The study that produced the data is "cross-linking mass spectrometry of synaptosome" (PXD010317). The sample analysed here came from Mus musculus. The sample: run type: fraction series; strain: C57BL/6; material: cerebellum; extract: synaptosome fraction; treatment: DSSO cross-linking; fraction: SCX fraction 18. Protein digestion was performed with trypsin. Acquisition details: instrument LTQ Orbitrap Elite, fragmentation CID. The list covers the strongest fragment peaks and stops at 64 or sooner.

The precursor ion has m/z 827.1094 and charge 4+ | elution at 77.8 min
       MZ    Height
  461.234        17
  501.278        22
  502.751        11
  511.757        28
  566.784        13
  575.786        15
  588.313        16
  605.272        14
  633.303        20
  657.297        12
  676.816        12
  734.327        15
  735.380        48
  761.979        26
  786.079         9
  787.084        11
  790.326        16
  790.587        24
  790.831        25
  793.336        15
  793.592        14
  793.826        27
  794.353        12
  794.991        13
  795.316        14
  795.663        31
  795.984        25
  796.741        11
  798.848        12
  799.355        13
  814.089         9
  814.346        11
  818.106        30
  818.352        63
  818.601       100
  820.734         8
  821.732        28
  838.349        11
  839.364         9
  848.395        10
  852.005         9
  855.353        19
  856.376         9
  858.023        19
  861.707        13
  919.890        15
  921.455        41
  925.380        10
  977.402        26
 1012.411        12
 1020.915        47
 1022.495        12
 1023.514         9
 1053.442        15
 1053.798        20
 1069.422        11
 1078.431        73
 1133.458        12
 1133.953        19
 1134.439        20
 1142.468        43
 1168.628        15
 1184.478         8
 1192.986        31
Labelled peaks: 838.349 y8, 925.380 y9 +S, 1053.442 y10 +Q, 605.272 y11²⁺ +R, 855.353 y15²⁺, 919.890 y16²⁺ +E, 977.402 y17²⁺ +D, 1020.915 y18²⁺ +S, 1078.431 y19²⁺ +D, 1142.468 y20²⁺ +Q, 761.979 y20³⁺, 1192.986 y21²⁺ +T, 795.663 y21³⁺, 501.278 b5, 588.313 b6 +S, 735.380 b7 +F, 921.455 b8 +W, 461.234 b8²⁺, 1022.495 b9 +T, 511.757 b9²⁺, 575.786 b10²⁺ +Q, 633.303 b11²⁺ +D, 676.816 b12²⁺ +S, 734.327 b13²⁺ +D, 798.848 b14²⁺ +E, 794.353 b20³⁺, 861.707 b22³⁺ +SD, 1012.411 y18-NH3²⁺, 1069.422 y19-H2O²⁺, 1133.458 y20-H2O²⁺, 1133.953 y20-NH3²⁺, 1184.478 y21-NH3²⁺, 502.751 b9-H2O²⁺, 566.784 b10-H2O²⁺, 799.355 b14²⁺+i
Best candidate: RSTGVSFWTQDSDENEQERQSDTEDGSSK, 99%
Mods: none
Bonds covered: 15 of 28
Protein match: Protein phosphatase 1 regulatory subunit 12A (Ppp1r12a, Q9DBR7)
Residues: 850-878
Precursor neutral mass: 3304.408 Da
Order not fixed by the main ion series: R1-V5, N15-E18, T23-K29